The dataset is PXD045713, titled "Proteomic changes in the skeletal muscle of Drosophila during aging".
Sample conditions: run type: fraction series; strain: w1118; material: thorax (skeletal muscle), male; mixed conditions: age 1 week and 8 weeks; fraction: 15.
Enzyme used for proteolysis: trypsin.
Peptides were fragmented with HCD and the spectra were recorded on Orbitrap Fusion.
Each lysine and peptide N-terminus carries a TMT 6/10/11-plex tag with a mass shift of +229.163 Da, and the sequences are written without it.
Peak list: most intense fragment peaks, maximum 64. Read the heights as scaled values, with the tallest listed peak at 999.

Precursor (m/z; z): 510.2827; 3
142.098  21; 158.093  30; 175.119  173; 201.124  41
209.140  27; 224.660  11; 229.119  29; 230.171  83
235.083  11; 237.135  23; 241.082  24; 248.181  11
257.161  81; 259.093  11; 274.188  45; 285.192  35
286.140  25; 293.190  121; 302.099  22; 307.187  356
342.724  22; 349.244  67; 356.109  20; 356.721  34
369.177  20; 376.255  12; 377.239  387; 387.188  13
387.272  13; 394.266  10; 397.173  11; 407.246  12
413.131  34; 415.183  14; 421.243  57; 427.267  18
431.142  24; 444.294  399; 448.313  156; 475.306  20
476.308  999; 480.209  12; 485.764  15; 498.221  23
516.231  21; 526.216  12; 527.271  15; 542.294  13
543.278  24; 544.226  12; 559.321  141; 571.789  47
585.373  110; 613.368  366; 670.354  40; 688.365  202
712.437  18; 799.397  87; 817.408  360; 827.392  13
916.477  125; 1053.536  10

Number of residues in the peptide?
It has 11 residues.

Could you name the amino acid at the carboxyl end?
R, arginine.

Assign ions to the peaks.
158.093 [y1-NH3]; 175.119 [y1]; 201.124 [int. VE-CO]; 209.140 [int. VH-CO]; 229.119 [int. VE]; 230.171 [intact tag]; 237.135 [int. VH]; 241.082 [int. EE-H2O]; 257.161 [y2-NH3]; 259.093 [int. EE]; 274.188 [y2]; 286.140 [int. DGI]; 302.099 [int. EDG]; 307.187 [b3²⁺]; 349.244 [a1]; 356.721 [b4²⁺]; 377.239 [b1]; 387.272 [y3]; 415.183 [int. EDGI]; 421.243 [b5²⁺]; 427.267 [y4-NH3]; 431.142 [int. EEDG]; 444.294 [y4]; 448.313 [a2]; 476.308 [b2]; 485.764 [b6²⁺]; 527.271 [y9²⁺]; 542.294 [y5-NH3]; 543.278 [b7²⁺]; 559.321 [y5]; 571.789 [b8²⁺]; 585.373 [a3]; 613.368 [b3]; 670.354 [y6-H2O]; 688.365 [y6]; 712.437 [b4]; 799.397 [y7-H2O]; 817.408 [y7]; 916.477 [y8]; 1053.536 [y9]

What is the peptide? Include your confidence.
FVHVEEDGIVR
Match confidence: very strong

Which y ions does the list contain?
y1, y2, y3, y4, y5, y6, y7, y8 and y9.